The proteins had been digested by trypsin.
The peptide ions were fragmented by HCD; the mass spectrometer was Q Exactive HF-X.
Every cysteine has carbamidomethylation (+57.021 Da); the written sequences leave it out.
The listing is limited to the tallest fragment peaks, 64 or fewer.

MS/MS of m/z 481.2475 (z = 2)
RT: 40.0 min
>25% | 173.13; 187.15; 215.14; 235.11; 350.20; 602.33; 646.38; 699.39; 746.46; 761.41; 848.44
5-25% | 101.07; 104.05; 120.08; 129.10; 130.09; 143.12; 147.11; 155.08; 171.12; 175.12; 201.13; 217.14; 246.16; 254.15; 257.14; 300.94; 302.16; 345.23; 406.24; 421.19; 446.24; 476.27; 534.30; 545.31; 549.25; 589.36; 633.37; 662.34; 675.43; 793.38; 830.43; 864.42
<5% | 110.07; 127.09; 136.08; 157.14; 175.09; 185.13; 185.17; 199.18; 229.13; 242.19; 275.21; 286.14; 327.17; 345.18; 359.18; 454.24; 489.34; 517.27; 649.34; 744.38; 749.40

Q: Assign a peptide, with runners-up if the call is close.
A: DFPGVAEAR (prob. 0.99)

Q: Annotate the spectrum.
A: y1 (175.12), y2 (246.16), y4 (446.24), y5 (545.31), y6 (602.33), y7 (699.39), y7^2 (350.20), y2-17 (229.13), a2 (235.11), internal PGV (254.15), immonium F (120.08)
Looks chimeric with: ISDGLMVAR/2 at m/z 481.27, with b2 (201.13), y3 (345.23), y4 (476.27), y5 (589.36), y6 (646.38), y7 (761.41), y8 (848.44)